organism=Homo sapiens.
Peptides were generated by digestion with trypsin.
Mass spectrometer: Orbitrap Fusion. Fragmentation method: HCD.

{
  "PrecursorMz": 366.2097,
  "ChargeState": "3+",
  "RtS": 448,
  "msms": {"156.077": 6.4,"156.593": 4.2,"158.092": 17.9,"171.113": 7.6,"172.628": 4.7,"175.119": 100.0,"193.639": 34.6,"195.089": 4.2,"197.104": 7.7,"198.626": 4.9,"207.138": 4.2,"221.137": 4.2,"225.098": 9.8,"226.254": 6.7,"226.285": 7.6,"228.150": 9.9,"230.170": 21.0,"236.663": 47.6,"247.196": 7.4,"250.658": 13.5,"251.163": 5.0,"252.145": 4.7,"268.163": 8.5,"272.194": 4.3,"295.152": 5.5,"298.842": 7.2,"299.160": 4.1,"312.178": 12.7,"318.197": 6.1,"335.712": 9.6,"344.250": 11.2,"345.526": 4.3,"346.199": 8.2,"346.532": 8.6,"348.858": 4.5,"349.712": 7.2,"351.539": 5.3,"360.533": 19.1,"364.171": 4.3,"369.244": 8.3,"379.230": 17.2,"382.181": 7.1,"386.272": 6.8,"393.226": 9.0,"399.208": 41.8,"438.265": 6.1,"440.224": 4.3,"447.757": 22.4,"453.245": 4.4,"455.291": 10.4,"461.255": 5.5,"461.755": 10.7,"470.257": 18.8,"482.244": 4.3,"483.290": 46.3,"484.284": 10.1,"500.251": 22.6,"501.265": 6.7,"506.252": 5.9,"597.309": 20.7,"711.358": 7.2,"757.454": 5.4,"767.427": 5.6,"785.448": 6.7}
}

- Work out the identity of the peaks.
  * 175.12 = y1 +R
* 312.18 = y2 +H
* 156.59 = y2^2
* 399.21 = y3 +S
* 500.25 = y4 +T
* 597.31 = y5 +P
* 299.16 = y5^2
* 711.36 = y6 +N
* 386.27 = b1 +[TMT6plex]-R
* 193.64 = b1^2
* 250.66 = b2^2 +N
* 349.71 = b4^2 +PT
* 785.45 = b5 +S
* 393.23 = b5^2
* 461.76 = b6^2 +H
* 158.09 = y1-NH3
* 295.15 = y2-NH3
* 382.18 = y3-NH3
* 482.24 = y4-H2O
* 483.29 = b2-NH3
* 767.43 = b5-H2O
* 453.25 = b6-NH3^2
* 757.45 = a5
* 360.53 = precursor-NH3^3
* 197.10 = int SH-CO
* 225.10 = int SH
* 230.17 = tag ion

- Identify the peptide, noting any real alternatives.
  #1 [TMT6plex]-RNPTSHR | very strong, 99%

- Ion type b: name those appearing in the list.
  b1, b2, b4, b5 and b6.

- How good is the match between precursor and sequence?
  Since the calculated m/z is 366.2106, the error works out to -2.5 ppm.

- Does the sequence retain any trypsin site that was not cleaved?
  1, after R1.